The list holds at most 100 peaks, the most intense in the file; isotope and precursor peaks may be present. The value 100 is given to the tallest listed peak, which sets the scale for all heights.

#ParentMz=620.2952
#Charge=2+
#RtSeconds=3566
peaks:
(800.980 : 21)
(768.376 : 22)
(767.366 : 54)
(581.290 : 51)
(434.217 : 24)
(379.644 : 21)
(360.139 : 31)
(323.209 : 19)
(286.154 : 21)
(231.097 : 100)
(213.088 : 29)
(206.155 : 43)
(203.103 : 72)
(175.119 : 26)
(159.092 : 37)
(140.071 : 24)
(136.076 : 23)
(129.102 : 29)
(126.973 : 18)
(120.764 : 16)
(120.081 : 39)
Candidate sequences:
1. TEELWFMQR (99%)
Formula: C56H82N14O16S
Share of listed intensity explained: 70%
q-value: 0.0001
Neutral mass: 1238.576 Da
Termini: one end was not made by the enzyme
Order not fixed by the main ion series: T1-E2, M7-Q8
Annotated peaks:
231.10 → b2
203.10 → a2
767.37 → y5
581.29 → y4
120.08 → immonium F
159.09 → immonium W
360.14 → b3
213.09 → b2-H2O
175.12 → y1
434.22 → y3
768.38 → y5 M+1
286.15 → y2-NH3

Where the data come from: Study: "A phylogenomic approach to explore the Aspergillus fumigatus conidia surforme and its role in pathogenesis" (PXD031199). Recorded for this sample: material: conidial surface peptides (trypsin shaving); medium: potato dextrose agar. The proteins had been digested by trypsin. The mass spectrometer used for acquisition was Q Exactive HF.